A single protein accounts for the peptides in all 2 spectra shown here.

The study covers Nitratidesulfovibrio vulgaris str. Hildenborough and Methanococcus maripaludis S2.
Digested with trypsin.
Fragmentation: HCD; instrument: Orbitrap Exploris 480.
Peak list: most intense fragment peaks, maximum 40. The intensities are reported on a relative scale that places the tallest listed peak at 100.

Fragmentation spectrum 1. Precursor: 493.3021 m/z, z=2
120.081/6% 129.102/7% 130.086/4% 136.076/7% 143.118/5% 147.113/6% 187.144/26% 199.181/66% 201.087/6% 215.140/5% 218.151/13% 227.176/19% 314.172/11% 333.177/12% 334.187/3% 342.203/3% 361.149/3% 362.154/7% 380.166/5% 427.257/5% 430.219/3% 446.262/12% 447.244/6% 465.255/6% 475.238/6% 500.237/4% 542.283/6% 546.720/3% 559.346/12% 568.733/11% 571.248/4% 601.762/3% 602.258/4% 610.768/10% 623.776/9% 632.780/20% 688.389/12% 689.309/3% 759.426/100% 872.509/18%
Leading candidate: IIAEILDAK
Chance of being right: 99%
Fragment ions: 129.10 (y1-18), 130.09 (y1-17), 147.11 (y1), 199.18 (a2), 201.09 (internal AE), 218.15 (y2), 227.18 (b2), 314.17 (internal IAE), 333.18 (y3), 342.20 (internal ILD), 427.26 (b4), 446.26 (y4), 559.35 (y5), 688.39 (y6), 759.43 (y7), 872.51 (y8)

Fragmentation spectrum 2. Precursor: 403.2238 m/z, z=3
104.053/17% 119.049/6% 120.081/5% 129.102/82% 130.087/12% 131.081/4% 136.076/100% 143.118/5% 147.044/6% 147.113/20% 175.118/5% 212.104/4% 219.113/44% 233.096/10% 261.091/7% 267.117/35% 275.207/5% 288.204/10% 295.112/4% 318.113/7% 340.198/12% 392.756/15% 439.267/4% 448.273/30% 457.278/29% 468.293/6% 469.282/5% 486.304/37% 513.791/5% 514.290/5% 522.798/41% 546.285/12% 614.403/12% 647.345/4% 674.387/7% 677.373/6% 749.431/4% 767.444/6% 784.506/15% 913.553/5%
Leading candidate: YMEGLKPNKK
Chance of being right: 99%
Fragment ions: 104.05 (Imm-M), 129.10 (y1-18), 130.09 (y1-17), 136.08 (Imm-Y), 147.11 (y1), 212.10 (internal PN), 233.10 (internal ME-28), 261.09 (internal ME), 267.12 (a2), 275.21 (y2), 295.11 (b2), 318.11 (internal MEG), 340.20 (internal KPN), 392.76 (y7^2+), 448.27 (y8-18^2+), 457.28 (y8^2+), 468.29 (y4-18), 469.28 (y4-17), 486.30 (y4), 513.79 (y9-18^2+), 514.29 (y9-17^2+), 522.80 (y9^2+), 614.40 (y5), 784.51 (y7), 913.55 (y8)

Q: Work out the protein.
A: Flavodoxin:Beta-lactamase-like (MMP1162, Q6LY31, Methanococcus maripaludis).

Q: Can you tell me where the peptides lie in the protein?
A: IIAEILDAK (288-296), YMEGLKPNKK (319-328).

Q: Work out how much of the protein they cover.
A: 19 of 387 residues (5%).